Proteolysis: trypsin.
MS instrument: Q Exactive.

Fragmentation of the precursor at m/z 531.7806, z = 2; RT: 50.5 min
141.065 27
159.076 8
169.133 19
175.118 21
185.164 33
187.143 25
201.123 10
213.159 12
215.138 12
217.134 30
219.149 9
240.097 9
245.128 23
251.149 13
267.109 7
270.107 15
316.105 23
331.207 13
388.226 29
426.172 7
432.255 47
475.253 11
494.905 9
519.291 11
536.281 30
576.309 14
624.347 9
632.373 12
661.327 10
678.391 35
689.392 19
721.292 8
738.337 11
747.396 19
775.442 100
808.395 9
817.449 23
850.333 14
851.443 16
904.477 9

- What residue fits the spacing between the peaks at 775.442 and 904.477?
  Subtraction gives 129.035, which matches the residue mass of glutamate (E) (129.043).

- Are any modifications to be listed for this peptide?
  No.

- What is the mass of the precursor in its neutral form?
  The value is 1061.547 Da, the product of (m/z − 1.00728) and 2.

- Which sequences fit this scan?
  GTEPFVTGVR
Reliability: 0.99
Competing matches: none

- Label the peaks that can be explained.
  b(2)-H2O: 141.065
b(2): 159.076
y(1): 175.118
b(3)-H2O: 270.107
y(3): 331.207
y(7)++: 388.226
y(4): 432.255
y(6): 678.391
y(7): 775.442
y(8): 904.477

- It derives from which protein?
  Protein transport protein Sec24C (SEC24C, P53992), residues 341 to 350.

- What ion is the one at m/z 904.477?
  m/z: 904.477 | Ion: y(8) | Description: the last 8 residues (EPFVTGVR), charge 1+

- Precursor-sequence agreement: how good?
  The calculated value is m/z 531.7826, and the resulting error is -3.7 ppm.

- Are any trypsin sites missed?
  No.